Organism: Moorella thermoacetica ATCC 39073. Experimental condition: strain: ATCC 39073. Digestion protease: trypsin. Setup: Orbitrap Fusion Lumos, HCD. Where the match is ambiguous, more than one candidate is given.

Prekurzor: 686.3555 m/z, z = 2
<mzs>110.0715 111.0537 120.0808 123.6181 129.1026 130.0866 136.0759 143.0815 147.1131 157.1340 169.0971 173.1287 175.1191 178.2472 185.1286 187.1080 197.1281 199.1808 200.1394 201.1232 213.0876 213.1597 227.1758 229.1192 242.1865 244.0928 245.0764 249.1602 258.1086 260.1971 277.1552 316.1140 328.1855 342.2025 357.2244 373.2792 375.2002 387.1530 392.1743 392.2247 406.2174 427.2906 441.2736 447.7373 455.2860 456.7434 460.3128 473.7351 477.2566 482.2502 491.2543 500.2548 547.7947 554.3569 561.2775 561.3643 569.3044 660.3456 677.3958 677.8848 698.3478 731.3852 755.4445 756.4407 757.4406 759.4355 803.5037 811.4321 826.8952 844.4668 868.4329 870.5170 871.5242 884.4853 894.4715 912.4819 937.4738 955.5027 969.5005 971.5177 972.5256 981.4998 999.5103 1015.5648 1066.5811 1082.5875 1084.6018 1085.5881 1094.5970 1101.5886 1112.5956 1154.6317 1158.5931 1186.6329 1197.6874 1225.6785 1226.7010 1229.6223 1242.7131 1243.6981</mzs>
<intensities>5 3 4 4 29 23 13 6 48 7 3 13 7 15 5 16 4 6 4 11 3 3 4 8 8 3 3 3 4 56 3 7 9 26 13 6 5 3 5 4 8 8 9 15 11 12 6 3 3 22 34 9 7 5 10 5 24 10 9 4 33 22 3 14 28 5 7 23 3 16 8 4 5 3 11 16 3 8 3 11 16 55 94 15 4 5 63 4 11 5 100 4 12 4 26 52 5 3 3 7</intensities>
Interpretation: AAAGEQLAVWAER
How sure: high
Mods: none
Monoisotopic mass: 1370.6943 Da
Mass error: +1.6 ppm
Bond coverage: 9 of 12
Measured neutral mass: 1370.696 Da
Residues the ladder does not order: G4-E5, A11-E12
Labelled peaks: 175.1191 y1; 375.2002 y3; 561.2775 y4; 660.3456 y5; 731.3852 y6; 844.4668 y7; 972.5256 y8; 1158.5931 y10; 1229.6223 y11; 143.0815 b2; 811.4321 b9; 955.5027 y8-NH3
Probable second peptide in the scan: SIRPDEITSILK, charge 2, m/z 686.40; its peaks: 147.1131 y1; 201.1232 b2; 260.1971 y2; 357.2244 b3; 373.2792 y3; 460.3128 y4; 561.3643 y5; 569.3044 b5; 698.3478 b6; 912.4819 b8; 999.5103 b9; 1015.5648 y9; 1112.5956 b10; 1225.6785 b11